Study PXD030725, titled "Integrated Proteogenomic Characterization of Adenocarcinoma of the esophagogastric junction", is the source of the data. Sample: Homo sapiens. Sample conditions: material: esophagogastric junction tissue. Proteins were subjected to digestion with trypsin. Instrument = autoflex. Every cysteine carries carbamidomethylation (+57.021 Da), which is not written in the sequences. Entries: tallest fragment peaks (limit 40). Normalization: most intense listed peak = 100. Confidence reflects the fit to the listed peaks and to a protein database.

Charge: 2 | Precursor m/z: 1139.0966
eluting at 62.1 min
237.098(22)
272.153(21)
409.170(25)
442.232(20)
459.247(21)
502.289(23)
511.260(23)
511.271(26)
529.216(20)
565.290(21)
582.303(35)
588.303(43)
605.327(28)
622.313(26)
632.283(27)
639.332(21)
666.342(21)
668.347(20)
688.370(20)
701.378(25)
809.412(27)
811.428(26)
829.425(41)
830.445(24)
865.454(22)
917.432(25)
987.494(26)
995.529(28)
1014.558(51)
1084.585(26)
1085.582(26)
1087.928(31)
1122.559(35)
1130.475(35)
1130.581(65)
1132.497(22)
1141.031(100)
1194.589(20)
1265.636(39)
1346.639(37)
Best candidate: QTASVTLQAIAAQNAAVQAVNAH
How sure: tentative, 60%
Observed mass: 2276.179 Da
Identified fragments:
237.098(22) (none)
272.153(21) (none)
409.170(25) (none)
442.232(20) (none)
459.247(21) (none)
502.289(23) (none)
511.260(23) (y5)
511.271(26) (none)
529.216(20) (none)
565.290(21) (none)
582.303(35) (none)
588.303(43) (b6)
605.327(28) (none)
622.313(26) (none)
632.283(27) (none)
639.332(21) (y6)
666.342(21) (none)
668.347(20) (none)
688.370(20) (none)
701.378(25) (b7)
809.412(27) (y8)
811.428(26) (b8-H2O)
829.425(41) (b8)
830.445(24) (none)
865.454(22) (none)
917.432(25) (none)
987.494(26) (none)
995.529(28) (b10-H2O)
1014.558(51) (none)
1084.585(26) (b11)
1085.582(26) (b11+i)
1087.928(31) (none)
1122.559(35) (y11)
1130.475(35) (none)
1130.581(65) (precursor-NH3(2+))
1132.497(22) (none)
1141.031(100) (none)
1194.589(20) (none)
1265.636(39) (none)
1346.639(37) (none)